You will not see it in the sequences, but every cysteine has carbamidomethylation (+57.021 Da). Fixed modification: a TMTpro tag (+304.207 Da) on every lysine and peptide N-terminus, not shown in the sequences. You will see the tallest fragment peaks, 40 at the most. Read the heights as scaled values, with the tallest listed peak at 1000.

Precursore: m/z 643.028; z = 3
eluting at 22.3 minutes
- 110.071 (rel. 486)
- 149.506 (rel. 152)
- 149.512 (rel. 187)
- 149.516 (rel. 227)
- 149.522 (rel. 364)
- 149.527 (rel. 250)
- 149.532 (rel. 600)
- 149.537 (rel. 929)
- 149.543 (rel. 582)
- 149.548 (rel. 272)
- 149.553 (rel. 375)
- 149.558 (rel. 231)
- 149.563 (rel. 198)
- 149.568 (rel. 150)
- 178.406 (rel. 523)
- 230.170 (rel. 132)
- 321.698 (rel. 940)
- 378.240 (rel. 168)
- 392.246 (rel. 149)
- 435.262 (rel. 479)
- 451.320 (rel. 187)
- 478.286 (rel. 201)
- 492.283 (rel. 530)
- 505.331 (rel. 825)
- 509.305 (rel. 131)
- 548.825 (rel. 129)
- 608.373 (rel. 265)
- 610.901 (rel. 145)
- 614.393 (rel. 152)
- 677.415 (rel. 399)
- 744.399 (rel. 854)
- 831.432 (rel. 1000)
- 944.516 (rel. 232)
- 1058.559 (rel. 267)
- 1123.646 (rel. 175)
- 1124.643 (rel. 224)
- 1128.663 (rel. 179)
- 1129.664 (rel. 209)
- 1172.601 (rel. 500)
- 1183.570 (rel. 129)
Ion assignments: 744.399 = y7; 831.432 = y8; 944.516 = y9; 1058.559 = y10; 1172.601 = y11; 392.246 = b1; 505.331 = b2; 321.698 = b3^2+; 378.240 = b4^2+; 435.262 = b5^2+; 492.283 = b6^2+; 548.825 = b7^2+; 614.393 = a3; 110.071 = imm(H)
Sequences that fit:
- SLHINNISPGNTISR: 0.99
Modified residues: only the fixed ones; Share of listed intensity explained: 47%; Cleavages seen: 8 of 14; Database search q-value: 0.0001; From protein: Ras and EF-hand domain-containing protein (RASEF, Q8IZ41); Location: 370-384

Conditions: Derived from Homo sapiens. Protease used: trypsin. The measurements used Orbitrap Fusion Lumos as the mass spectrometer and HCD for fragmentation.